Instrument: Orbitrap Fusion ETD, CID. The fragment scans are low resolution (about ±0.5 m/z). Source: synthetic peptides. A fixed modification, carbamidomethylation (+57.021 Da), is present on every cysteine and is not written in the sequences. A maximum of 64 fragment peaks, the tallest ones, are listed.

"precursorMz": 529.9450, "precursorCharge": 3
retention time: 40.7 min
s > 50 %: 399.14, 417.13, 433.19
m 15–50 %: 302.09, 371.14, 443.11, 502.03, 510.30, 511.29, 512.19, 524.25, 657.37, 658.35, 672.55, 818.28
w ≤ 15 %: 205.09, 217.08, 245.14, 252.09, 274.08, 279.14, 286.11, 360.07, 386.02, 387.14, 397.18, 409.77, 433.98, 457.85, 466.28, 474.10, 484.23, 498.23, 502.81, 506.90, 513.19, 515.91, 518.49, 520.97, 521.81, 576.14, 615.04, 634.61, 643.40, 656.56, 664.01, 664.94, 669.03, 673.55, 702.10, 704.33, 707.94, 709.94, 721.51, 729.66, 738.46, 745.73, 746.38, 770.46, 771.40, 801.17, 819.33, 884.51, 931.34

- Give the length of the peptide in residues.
  It contains 13 residues.

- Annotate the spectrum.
  m/z 397.18: y3
m/z 510.30: y4
m/z 657.37: y5
m/z 770.46: y6
m/z 884.51: y7
m/z 506.90: y8 2+
m/z 615.04: y10 2+
m/z 672.55: y11 2+
m/z 746.38: y12 2+
m/z 245.14: b2
m/z 360.07: b3
m/z 576.14: b5
m/z 704.33: b6
m/z 818.28: b7
m/z 409.77: b7 2+
m/z 931.34: b8
m/z 466.28: b8 2+
m/z 664.94: b11 2+
m/z 721.51: b12 2+
m/z 217.08: a2
m/z 524.25: prec-H2O 3+
m/z 658.35: y5 M+1
m/z 771.40: y6 M+1
m/z 819.33: b7 M+1

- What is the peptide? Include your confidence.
  PFDSEQNLFLHIK
Probability: 0.99

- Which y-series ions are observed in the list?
  y3, y4, y5, y6, y7, y8, y10, y11 and y12.

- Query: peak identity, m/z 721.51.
  m/z 721.51 = b12 2+; the first 12 residues (PFDSEQNLFLHI), charge 2+.

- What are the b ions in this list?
  b2, b3, b5, b6, b7, b8, b11 and b12.